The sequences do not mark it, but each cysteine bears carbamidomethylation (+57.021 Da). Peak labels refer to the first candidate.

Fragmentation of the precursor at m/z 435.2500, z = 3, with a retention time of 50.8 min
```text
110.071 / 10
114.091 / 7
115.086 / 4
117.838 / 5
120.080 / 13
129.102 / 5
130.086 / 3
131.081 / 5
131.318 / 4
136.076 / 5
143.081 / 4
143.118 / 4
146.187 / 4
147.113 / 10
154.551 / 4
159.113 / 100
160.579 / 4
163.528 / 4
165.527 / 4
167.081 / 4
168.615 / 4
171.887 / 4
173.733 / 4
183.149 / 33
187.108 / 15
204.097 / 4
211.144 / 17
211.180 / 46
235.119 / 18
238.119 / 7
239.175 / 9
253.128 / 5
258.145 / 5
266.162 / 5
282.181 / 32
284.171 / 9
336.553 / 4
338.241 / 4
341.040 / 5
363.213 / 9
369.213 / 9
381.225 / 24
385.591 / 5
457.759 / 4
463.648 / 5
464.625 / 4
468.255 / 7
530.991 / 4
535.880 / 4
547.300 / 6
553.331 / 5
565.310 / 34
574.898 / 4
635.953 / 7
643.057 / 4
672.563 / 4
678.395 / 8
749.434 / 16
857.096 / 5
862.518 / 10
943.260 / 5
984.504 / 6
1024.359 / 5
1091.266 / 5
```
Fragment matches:
m/z 147.113: y1
m/z 284.171: y2
m/z 381.225: y3
m/z 468.255: y4
m/z 565.310: y5
m/z 678.395: y6
m/z 749.434: y7
m/z 862.518: y8
m/z 187.108: b2
m/z 258.145: b3
m/z 129.102: y1-H2O
m/z 130.086: y1-NH3
m/z 266.162: y2-H2O
m/z 363.213: y3-H2O
m/z 547.300: y5-H2O
m/z 159.113: a2
m/z 183.149: int PL-CO
m/z 211.144: int PL
m/z 235.119: int PH
m/z 282.181: int PLA
m/z 369.213: int ASPL
m/z 110.071: H immonium
Sequence: SVASPLALPSPHK (99%)
PTMs: none
Elemental formula: C59H98N16O17
Theoretical neutral mass: 1302.7296 Da
Intensity explained: 61%
Protein match: Sorbin and SH3 domain-containing protein 1 (SORBS1, Q9BX66)
Location: 1048-1060

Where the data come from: Source organism: Homo sapiens. Protease: trypsin. Ion dissociation was performed by HCD.